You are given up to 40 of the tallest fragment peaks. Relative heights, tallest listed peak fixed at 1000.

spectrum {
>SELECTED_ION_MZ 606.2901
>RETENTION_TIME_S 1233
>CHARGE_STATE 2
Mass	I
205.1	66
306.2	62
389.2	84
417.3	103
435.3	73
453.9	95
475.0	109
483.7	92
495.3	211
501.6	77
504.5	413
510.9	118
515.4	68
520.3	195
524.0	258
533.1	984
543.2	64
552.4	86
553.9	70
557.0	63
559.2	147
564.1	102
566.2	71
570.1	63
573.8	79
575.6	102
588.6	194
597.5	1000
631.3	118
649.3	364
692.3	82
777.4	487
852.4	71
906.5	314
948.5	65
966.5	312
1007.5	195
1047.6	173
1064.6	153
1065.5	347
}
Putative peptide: FGTEKEC(+57.02)NVK
Estimated probability: 99%
Competing matches: nothing close
Modified residues: carbamidomethylation on C7 | Molecular formula: C51H82N14O18S | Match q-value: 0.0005 | Order not shown by the fragments: none
Fragment annotation: b2 at 205.1; b3 at 306.2; y6++ at 389.2; b4-H2O at 417.3; b4 at 435.3; y7++ at 453.9; b8++ at 483.7; y8-H2O++ at 495.3; y8++ at 504.5; y4 at 520.3; y9-H2O++ at 524.0; y9++ or b9++ at 533.1; precursor-H2O++ at 597.5; y5-H2O at 631.3; y5 at 649.3; b6 at 692.3; y6 at 777.4; b7 at 852.4; y7 at 906.5; b8-H2O at 948.5; b8 at 966.5; y8 at 1007.5; b9-H2O or y9-NH3 at 1047.6; y9 at 1064.6; b9 at 1065.5

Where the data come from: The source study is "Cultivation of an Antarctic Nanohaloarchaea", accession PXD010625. The digesting enzyme was trypsin. Instrument: Orbitrap Fusion Lumos. Fragment tolerance: 0.5 m/z.